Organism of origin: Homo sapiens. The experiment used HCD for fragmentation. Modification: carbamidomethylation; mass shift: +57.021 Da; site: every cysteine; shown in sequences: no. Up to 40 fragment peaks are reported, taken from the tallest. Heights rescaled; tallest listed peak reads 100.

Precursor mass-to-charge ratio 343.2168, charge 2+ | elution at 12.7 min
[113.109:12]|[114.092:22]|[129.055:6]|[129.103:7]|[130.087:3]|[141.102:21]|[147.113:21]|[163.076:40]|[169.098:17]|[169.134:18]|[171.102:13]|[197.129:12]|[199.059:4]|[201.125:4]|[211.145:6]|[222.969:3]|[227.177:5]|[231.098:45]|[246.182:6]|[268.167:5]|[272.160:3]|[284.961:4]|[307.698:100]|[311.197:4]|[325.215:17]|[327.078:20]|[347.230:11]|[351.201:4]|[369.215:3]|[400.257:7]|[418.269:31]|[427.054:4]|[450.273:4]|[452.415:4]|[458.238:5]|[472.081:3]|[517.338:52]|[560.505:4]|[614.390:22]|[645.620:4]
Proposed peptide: APVATVK
Estimated confidence: confident, 99%
Lower-ranked matches: none in contention
Mods: none | Precursor mass error: +2.9 ppm | Bond coverage: 6 of 6 | Observed mass: 684.419 Da
Ion assignments: y1 147.113 | y2 246.182 | y3 347.230 | y4 418.269 | y5 517.338 | y6 614.390 | y6^2 307.698 | b2 169.098 | b3 268.167 | y1-18 129.103 | y1-17 130.087 | y4-18 400.257 | y4-17^2 201.125 | a2 141.102 | int(PV-28) 169.134 | int(PV) 197.129 | int(VAT) 272.160 | int(PVAT) 369.215